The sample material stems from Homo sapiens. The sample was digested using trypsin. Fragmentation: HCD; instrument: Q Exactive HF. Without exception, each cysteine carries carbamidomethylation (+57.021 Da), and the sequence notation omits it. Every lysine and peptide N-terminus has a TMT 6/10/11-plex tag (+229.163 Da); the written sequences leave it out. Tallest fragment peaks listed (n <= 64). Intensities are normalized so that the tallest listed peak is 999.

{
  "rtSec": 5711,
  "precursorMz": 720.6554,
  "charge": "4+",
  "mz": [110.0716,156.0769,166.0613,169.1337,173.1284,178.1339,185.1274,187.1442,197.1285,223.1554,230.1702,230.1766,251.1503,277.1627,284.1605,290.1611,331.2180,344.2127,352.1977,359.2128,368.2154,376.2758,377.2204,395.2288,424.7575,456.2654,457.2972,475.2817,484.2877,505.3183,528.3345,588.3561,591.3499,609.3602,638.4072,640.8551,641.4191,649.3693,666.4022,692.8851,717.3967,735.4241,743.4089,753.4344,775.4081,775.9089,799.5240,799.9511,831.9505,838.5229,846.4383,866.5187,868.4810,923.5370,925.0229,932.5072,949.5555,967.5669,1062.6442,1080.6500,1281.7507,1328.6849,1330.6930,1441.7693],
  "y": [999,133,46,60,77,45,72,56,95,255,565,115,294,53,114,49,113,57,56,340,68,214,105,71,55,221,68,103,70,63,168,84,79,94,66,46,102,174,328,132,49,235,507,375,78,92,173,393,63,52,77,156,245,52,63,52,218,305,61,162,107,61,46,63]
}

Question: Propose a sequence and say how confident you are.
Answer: EPPLSLTIHLTSPVVREEM(+15.99)EK
Confidence: confident

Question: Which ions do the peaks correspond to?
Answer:
immonium H 110.0716
tag ion 230.1702
y11-CH4SO++ 743.4089
y12-CH4SO++ 799.9511
b5 753.4344
b1 359.2128
b4 666.4022
b7 967.5669
internal IH 251.1503
internal IH-CO 223.1554
b5-H2O 735.4241
b2 456.2654
b7-H2O 949.5555
y1 376.2758
b8 1080.6500
b6 866.5187
internal SPV 284.1605
a1 331.2180
internal PV 197.1285
b9++ 609.3602
y11++ M+1 775.9089
y3-CH4SO 588.3561
y11++ 775.4081
y5-CH4SO 846.4383
internal PPLS 395.2288
internal VVRE 484.2877
a4 638.4072
y12++ 831.9505
y2 505.3183
b8-H2O 1062.6442
internal PV-CO 169.1337
internal TIH 352.1977
a6 838.5229
y4-CH4SO 717.3967

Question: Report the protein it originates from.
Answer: Interleukin enhancer-binding factor 3 (ILF3, Q12906), residues 162 to 182.

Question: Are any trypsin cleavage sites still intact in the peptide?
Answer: The missed-cleavage count is 1, with no cut after R16.

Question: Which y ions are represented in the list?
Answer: y1, y2, y11 and y12.